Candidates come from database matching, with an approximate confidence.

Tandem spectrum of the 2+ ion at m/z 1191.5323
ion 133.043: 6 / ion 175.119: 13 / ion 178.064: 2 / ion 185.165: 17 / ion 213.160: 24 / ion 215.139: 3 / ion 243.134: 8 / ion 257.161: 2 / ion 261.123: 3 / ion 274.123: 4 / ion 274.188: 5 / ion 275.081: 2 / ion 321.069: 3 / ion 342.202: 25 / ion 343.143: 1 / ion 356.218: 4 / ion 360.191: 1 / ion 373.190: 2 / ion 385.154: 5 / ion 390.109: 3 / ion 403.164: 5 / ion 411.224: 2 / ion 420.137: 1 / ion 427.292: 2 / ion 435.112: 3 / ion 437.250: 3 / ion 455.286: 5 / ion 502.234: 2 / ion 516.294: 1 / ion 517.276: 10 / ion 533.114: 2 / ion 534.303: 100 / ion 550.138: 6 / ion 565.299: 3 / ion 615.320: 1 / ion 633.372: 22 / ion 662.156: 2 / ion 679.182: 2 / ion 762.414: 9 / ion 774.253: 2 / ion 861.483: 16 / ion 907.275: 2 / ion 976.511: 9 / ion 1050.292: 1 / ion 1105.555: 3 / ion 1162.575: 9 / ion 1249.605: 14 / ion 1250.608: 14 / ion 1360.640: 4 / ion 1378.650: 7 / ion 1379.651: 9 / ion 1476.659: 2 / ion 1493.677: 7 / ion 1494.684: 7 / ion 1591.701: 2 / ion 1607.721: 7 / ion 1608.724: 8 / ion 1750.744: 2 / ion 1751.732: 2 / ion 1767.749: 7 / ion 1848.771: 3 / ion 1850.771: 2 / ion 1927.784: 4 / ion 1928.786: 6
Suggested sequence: VLELC[Carbamidomethyl]C[Carbamidomethyl]NDESGEDVEVPYVR (prob. 99%)
Modifications: carbamidomethylation on C5 and carbamidomethylation on C6
Backbone bonds with an ion: 18 of 19
Protein: Ubiquitin-like modifier-activating enzyme 1 (UBA1, P22314)
Taxon: Homo sapiens
Peak labels:
mz,ion
534.303,y4+
342.202,b3+
213.160,b2+
633.372,y5+
185.165,a2+
861.483,y7+
1250.608,y11+ iso1
1249.605,y11+
175.119,y1+
517.276,y4-NH3+
762.414,y6+
976.511,y8+
1379.651,y12+ iso1
1162.575,y10+
243.134,internal LE
1608.724,y14+ iso1
1494.684,y13+ iso1
1607.721,y14+
1378.650,y12+
1493.677,y13+
1767.749,y15+
550.138,internal C[Carbamidomethyl]C[Carbamidomethyl]ND
133.043,immonium C(cam)
1928.786,b17-NH3+
403.164,internal ELC[Carbamidomethyl]
385.154,internal ELC[Carbamidomethyl]-H2O
455.286,b4+
274.188,y2+
356.218,internal LEL
1360.640,y12-H2O+
1927.784,y16+
274.123,internal LC[Carbamidomethyl]
321.069,internal C[Carbamidomethyl]C[Carbamidomethyl]
390.109,internal C[Carbamidomethyl]ND
261.123,internal PY
437.250,y3+
1848.771,b16+
1105.555,y9+
215.139,internal LE-CO
435.112,internal C[Carbamidomethyl]C[Carbamidomethyl]N
275.081,internal C[Carbamidomethyl]N
257.161,y2-NH3+
1476.659,y13-NH3+
427.292,a4+
615.320,b5+
360.191,internal VPY
516.294,y4-H2O+

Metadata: Origin (species): Homo sapiens. The experiment used HCD for fragmentation.